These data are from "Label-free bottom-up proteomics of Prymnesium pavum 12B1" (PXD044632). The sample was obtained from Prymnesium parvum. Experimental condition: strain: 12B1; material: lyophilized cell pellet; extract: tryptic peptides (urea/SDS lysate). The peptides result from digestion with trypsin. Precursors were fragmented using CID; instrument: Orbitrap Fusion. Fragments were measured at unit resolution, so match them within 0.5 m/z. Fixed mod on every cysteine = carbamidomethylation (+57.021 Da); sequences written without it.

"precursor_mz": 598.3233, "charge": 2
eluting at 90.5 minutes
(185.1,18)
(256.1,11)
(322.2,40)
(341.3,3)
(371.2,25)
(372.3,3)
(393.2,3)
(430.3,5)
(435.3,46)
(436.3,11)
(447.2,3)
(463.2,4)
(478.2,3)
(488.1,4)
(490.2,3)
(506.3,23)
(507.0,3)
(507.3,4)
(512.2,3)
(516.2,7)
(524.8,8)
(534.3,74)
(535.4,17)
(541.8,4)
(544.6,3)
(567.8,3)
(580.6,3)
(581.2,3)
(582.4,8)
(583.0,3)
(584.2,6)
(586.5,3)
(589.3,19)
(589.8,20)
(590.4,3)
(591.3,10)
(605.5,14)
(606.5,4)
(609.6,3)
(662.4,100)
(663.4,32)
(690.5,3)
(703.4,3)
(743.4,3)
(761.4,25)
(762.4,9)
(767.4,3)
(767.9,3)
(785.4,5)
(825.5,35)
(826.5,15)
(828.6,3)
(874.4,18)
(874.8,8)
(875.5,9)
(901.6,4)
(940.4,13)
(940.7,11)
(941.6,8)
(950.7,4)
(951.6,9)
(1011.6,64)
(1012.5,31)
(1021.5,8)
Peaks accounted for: b2 185.1, b3 256.1, y2 322.2, b4 371.2, b4 iso1 372.3, y3 435.3, y3 iso1 436.3, y9++ or a5 506.3, b5-H2O 516.2, b5 or y4 534.3, y10++ 541.8, p-H2O++ 589.3, b6 591.3, y5 605.5, y5 iso1 606.5, y6 662.4, y6 iso1 663.4, b8-H2O 743.4, b8 761.4, b8 iso1 762.4, y7 825.5, y7 iso1 826.5, b9 874.4, y8 940.4, y9 1011.6, y9 iso1 1012.5, b10 1021.5
Sequences that fit:
1. LAADYGAVLFR, probability 99%
Molecular formula: C56H86N14O15
Monoisotopic mass: 1194.6397 Da
Precursor mass error: -6.4 ppm
Bond coverage: 9 of 10
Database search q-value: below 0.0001
From protein: Aldehyde reductase (AB1Y20_022684, A0AB34JGK0)
Location: 90-100